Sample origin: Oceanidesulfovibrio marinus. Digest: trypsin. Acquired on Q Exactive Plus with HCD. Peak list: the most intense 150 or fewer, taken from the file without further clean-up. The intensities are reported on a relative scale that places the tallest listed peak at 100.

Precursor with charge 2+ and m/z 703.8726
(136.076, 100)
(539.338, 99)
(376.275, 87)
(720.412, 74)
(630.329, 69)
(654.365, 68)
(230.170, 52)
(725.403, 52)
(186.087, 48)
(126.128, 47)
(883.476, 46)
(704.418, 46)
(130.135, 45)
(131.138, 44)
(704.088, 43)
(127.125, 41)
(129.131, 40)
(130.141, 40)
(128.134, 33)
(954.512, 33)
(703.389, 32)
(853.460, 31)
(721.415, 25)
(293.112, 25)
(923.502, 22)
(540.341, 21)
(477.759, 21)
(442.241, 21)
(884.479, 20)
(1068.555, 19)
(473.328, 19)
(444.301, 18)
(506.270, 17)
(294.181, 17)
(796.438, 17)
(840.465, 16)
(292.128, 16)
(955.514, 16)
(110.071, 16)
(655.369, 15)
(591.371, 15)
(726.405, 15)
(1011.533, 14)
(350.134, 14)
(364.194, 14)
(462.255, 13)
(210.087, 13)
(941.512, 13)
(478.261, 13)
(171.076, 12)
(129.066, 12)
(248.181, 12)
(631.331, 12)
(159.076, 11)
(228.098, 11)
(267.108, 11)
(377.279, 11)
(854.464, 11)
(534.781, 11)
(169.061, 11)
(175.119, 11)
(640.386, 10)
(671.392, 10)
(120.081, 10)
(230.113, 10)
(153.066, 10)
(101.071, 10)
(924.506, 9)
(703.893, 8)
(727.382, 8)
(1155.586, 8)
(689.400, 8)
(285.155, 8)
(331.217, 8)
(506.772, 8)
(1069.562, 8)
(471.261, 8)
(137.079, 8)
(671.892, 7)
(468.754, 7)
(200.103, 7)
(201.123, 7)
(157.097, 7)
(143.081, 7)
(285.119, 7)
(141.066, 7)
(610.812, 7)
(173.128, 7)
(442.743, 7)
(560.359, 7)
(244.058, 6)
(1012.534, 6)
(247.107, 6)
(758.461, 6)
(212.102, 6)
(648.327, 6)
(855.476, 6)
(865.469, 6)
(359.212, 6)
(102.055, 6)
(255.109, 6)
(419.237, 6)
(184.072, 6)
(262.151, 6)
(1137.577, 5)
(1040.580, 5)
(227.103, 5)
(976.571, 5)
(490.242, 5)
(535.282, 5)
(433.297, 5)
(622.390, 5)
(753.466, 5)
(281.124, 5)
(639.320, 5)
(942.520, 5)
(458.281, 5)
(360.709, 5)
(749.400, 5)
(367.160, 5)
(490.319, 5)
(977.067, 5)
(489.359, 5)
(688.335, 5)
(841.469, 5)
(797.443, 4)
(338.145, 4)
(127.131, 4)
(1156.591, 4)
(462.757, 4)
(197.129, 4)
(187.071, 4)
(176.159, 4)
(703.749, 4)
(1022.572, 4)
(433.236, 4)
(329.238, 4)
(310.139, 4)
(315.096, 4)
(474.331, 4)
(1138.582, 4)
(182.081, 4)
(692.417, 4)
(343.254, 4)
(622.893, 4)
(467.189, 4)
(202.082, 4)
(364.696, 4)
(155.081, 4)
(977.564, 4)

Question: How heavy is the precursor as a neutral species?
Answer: Multiplying (m/z − 1.00728) by 2 gives a neutral mass of 1405.731 Da.

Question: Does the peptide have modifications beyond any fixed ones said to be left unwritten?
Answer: Yes, a TMT 6/10/11-plex tag on the N-terminus.

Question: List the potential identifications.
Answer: (+229.16)-EVGDPLTVGQY [99%]

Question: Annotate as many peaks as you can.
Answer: imm Q 101.071, imm E 102.055, tag reporter 126.128, tag reporter 127.125, tag reporter 127.131, tag reporter 128.134, tag reporter 129.131, tag reporter 130.135, tag reporter 130.141, tag reporter 131.138, imm Y 136.076, imm Y iso1 137.079, y1 182.081, cleaved tag 230.170, y2-18 292.128, y2-17 293.112, y2 310.139, a1 331.217, y3-17 350.134, b1 359.212, y3 367.160, b2 458.281, b4 630.329, b4 iso1 631.331, b5 727.382, b6 840.465, b6 iso1 841.469, b7-18 923.502, b7-18 iso1 924.506, b7 941.512, b7 iso1 942.520, b8-18 1022.572, b8 1040.580

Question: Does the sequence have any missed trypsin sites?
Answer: Count: 0.